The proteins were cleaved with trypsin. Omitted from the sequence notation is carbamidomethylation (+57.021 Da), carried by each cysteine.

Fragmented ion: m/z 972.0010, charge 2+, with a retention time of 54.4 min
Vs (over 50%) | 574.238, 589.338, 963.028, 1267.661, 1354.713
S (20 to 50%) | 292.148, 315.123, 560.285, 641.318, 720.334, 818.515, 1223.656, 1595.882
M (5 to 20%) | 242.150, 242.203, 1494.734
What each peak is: 560.285 y6 | 720.334 y7 | 1267.661 y12 | 1354.713 y13 | 589.338 b5 | 1223.656 b11 | 1494.734 b14-NH3 | 963.028 precursor-H2O++
Assignment: KVDFVSGLYTLCGAGDIK
Confidence in the match: 0.60
Observed mass: 1941.987 Da